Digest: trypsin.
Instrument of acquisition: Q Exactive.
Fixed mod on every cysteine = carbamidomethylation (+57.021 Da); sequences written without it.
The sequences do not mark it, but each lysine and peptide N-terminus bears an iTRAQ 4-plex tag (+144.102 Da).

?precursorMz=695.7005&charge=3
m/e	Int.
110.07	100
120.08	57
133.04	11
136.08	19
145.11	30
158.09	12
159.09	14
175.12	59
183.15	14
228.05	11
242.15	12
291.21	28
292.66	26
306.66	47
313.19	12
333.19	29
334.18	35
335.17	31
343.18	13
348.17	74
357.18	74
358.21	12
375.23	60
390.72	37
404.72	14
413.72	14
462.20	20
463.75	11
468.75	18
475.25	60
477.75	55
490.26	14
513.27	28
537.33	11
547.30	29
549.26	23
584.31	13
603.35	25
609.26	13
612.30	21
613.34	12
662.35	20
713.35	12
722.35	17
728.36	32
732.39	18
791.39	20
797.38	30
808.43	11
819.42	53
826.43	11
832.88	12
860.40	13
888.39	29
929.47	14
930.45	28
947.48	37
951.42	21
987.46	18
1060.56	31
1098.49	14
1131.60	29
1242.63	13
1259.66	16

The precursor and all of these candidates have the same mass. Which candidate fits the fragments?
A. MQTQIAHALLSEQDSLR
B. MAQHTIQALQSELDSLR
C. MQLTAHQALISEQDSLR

B, i.e. MAQHTIQALQSELDSLR.

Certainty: 99%
Assignments: {"110.07": "imm. H", "145.11": "tag ion", "158.09": "y1-NH3", "175.12": "y1", "242.15": "int IQ", "306.66": "b4 2+", "313.19": "int IQA", "348.17": "b5-H2O 2+", "357.18": "b5 2+", "358.21": "y3-NH3", "375.23": "y3", "404.72": "b6-H2O 2+", "413.72": "b6 2+", "468.75": "b7-H2O 2+", "475.25": "b3", "477.75": "b7 2+", "490.26": "y4", "513.27": "b8 2+", "584.31": "a4", "603.35": "y5", "612.30": "b4", "713.35": "b5", "732.39": "y6", "808.43": "b6-H2O", "819.42": "y7", "826.43": "b6", "929.47": "y8-H2O", "930.45": "y8-NH3", "947.48": "y8", "1060.56": "y9", "1131.60": "y10", "1242.63": "y11-NH3", "1259.66": "y11"}